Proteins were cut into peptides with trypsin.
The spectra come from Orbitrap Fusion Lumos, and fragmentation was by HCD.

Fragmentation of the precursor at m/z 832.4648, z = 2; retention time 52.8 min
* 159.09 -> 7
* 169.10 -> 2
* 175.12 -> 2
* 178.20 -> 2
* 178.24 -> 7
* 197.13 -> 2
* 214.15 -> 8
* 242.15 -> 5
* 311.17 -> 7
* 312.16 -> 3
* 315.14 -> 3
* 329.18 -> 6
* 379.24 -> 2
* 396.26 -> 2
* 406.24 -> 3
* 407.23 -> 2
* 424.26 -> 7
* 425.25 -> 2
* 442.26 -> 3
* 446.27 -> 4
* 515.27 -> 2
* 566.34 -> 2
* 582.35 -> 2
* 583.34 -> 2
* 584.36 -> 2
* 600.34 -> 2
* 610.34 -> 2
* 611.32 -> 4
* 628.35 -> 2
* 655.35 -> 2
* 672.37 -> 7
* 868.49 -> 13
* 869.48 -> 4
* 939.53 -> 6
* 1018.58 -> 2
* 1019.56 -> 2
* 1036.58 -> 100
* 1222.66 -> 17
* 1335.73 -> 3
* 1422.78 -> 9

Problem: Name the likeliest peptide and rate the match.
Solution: QISLWPAPVPEGTLR, 99%

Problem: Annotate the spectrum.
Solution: 159.09 is imm(W), 169.10 is int PA, 175.12 is y1, 197.13 is int PV, 214.15 is a2, 242.15 is b2, 311.17 is b3-H2O, 312.16 is b3-NH3, 329.18 is b3, 424.26 is b4-H2O, 442.26 is b4, 446.27 is y4, 610.34 is b5-H2O, 611.32 is b5-NH3, 628.35 is b5, 655.35 is y6-NH3, 672.37 is y6, 868.49 is y8, 939.53 is y9, 1018.58 is y10-H2O, 1019.56 is y10-NH3, 1036.58 is y10, 1222.66 is y11, 1422.78 is y13

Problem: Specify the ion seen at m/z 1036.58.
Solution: The peak at m/z 1036.58 comes from y10, that is, the last 10 residues (PAPVPEGTLR), charge 1+.